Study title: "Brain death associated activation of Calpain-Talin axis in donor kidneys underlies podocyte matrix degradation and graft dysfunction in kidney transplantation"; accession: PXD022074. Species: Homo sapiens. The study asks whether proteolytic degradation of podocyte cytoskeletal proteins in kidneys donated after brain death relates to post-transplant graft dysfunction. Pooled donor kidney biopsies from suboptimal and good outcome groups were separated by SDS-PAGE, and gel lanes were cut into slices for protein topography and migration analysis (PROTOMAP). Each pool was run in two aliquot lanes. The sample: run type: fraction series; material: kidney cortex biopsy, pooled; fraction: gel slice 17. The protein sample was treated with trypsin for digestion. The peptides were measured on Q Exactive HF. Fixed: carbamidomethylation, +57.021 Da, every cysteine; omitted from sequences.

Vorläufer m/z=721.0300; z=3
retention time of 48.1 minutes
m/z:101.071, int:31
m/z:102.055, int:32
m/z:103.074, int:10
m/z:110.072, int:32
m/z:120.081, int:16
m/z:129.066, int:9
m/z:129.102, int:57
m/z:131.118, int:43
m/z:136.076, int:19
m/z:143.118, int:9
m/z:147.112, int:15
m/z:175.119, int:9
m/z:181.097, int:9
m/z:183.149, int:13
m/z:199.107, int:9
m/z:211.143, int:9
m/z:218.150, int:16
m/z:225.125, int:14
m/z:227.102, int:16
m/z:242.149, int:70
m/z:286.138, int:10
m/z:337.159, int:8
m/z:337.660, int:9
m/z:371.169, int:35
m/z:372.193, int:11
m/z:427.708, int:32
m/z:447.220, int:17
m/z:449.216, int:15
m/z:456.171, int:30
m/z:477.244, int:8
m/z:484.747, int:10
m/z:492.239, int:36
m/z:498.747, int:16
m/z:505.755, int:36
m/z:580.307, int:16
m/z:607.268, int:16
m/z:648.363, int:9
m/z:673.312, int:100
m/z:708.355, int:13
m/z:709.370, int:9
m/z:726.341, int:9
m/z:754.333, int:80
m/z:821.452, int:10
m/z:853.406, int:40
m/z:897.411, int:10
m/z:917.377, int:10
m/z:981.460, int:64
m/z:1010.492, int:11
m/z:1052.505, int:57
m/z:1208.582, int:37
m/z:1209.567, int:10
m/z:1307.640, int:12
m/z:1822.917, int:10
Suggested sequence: LPGYASHQVGVAGAVFDESTR
Chance of being right: 0.99
PTMs: none; Molecular formula: C95H145N27O31; Precursor error: +3.8 ppm; Species: Homo sapiens
What each peak is: y1+ = 175.119, y4+ = 492.239, y5+ = 607.268, y6+ = 754.333, y7+ = 853.406, y9+ = 981.460, y10+ = 1052.505, y12+ = 1208.582, y13+ = 1307.640, b2+ = 211.143, b8++ = 427.708, b9++ = 477.244, b10+ = 1010.492, b10++ = 505.755, y14-H2O++ = 709.370, b7-H2O+ = 708.355, a2+ = 183.149, int(AG) = 129.066, Imm-Q = 101.071, Imm-E = 102.055, Imm-H = 110.072, Imm-F = 120.081, Imm-Y = 136.076